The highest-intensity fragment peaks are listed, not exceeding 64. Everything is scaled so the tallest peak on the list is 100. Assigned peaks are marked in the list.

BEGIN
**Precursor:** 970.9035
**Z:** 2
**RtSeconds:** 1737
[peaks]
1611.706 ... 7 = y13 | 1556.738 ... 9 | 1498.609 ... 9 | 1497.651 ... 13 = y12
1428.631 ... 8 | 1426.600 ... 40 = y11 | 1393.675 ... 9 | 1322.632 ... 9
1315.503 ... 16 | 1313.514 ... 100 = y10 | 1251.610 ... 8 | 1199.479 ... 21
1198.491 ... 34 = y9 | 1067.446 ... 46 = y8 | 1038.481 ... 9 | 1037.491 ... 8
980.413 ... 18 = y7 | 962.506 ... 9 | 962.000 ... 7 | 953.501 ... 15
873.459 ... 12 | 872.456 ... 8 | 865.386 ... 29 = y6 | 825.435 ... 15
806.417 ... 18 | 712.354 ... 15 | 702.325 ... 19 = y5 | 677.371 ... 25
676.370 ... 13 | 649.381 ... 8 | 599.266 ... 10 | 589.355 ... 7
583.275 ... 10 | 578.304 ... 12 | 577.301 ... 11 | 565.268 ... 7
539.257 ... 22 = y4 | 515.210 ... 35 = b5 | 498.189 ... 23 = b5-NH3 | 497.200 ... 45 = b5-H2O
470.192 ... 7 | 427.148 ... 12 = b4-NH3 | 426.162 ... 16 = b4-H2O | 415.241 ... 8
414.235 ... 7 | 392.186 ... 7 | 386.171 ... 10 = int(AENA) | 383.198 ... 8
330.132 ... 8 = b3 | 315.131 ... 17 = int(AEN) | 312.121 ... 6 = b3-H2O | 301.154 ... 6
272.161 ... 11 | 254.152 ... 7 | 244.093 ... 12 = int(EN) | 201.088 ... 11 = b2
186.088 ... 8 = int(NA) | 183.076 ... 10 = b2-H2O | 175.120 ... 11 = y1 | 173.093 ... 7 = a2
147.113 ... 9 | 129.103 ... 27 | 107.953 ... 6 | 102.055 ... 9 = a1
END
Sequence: EAENAIDMSDYYSNYR, firm
Mods: none; Chemical formula: C82H117N21O32S; Theoretical neutral mass: 1939.7894 Da; Error: +1.6 ppm; Cleavages seen: 12 of 15; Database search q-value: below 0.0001; Taxon: Methanococcus maripaludis; Neutral mass: 1939.792 Da

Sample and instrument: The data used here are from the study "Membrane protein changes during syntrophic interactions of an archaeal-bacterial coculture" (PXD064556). Species listed for the study: Nitratidesulfovibrio vulgaris str. Hildenborough and Methanococcus maripaludis S2. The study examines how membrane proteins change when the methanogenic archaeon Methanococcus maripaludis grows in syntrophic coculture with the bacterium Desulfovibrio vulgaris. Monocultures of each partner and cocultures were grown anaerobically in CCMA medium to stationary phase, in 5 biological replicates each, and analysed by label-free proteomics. Sample details: treatment: monoculture; material: whole cells; medium: CCMA medium, anaerobic, 37 °C; time: stationary phase. Protease for the digest: trypsin. Fragmentation: HCD; instrument: Orbitrap Exploris 480.